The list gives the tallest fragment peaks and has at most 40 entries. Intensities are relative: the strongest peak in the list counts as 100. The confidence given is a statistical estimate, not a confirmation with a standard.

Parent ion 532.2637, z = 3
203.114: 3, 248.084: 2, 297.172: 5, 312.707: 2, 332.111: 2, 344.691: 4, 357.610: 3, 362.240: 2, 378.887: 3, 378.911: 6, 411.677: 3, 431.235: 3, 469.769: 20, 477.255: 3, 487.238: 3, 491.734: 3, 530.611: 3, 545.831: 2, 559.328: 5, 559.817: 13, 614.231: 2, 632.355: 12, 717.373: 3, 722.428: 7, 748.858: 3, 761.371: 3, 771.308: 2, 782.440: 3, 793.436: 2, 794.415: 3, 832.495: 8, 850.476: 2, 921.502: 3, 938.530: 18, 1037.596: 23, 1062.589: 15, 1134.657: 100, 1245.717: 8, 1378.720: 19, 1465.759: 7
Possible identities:
1. ESDEPVAENPRVPR - very likely
Modified residues: none | Molecular formula: C66H107N21O25 | Mass error: -3.4 ppm | Bonds covered: 7 of 13 | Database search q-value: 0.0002 | Measured neutral mass: 1593.769 Da
Labelled peaks:
y10: 1134.657
y9: 1037.596
y8++: 469.769
y12: 1378.720
y8: 938.530
y11++: 632.355
y13: 1465.759
y10-NH3++: 559.328
y8-NH3: 921.502
y5++: 312.707
b3: 332.111
y7-NH3: 850.476

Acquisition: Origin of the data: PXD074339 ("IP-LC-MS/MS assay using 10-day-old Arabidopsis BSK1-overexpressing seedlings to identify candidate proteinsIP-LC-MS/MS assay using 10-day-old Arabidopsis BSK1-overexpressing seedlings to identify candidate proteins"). Taxonomy: Arabidopsis thaliana. Conditions of this sample: material: seedlings; time: 10 days; extract: anti-GFP immunoprecipitation. Digested with trypsin. The spectra come from timsTOF Pro, and fragmentation was by CID.